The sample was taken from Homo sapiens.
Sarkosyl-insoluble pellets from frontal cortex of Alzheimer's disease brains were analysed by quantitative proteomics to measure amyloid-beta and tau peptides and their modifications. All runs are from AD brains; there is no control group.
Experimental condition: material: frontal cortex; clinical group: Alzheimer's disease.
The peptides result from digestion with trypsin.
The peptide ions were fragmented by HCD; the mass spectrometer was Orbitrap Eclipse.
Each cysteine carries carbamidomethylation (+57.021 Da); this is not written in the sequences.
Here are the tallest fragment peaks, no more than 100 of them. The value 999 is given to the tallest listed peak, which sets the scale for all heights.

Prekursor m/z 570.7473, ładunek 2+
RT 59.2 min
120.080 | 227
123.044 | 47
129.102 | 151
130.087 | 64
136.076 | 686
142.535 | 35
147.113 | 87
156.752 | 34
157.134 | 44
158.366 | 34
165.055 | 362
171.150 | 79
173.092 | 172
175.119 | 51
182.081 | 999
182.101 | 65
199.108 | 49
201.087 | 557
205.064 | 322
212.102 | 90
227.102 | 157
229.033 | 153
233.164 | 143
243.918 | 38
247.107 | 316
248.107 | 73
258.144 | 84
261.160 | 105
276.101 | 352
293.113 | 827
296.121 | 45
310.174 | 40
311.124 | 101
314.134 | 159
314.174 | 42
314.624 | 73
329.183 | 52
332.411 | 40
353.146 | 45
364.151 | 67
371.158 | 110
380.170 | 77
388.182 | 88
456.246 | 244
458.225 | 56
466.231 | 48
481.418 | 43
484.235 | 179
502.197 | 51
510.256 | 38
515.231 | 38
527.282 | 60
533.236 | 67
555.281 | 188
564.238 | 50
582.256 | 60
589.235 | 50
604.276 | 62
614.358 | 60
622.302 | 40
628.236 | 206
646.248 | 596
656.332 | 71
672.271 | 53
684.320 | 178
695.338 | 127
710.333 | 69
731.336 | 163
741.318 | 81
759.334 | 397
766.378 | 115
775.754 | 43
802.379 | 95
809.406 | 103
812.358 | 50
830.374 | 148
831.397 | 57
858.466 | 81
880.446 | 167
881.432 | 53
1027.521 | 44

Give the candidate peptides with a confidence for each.
M[+15.9949]GAPESGLAEY
ID confidence: confident

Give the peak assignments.
Y immonium 136.076 | int(AE-CO) 173.092 | y1 182.081 | int(PE-CO) 199.108 | int(AE) 201.087 | b2 205.064 | b3-CH4SO 212.102 | int(PE) 227.102 | a3 248.107 | int(SGL) 258.144 | b3 276.101 | y2-H2O 293.113 | int(PES-H2O) 296.121 | y2 311.124 | int(PES) 314.134 | int(SGLA) 329.183 | y3-H2O 364.151 | int(PESG) 371.158 | b5 502.197 | int(PESGLA) 555.281 | b7-CH4SO 582.256 | b7-H2O 628.236 | b7 646.248 | b8-CH4SO 695.338 | a8 731.336 | b8-H2O 741.318 | b8 759.334 | b9-CH4SO 766.378 | a9 802.379 | b9-H2O 812.358 | b9 830.374

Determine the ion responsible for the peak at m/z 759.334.
m/z 759.334, ion b8, the first 8 residues (MGAPESGL), charge 1+.

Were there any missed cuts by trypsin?
Missed sites: 0.

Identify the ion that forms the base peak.
It is y1 at m/z 182.081: the last residue (Y), charge 1+.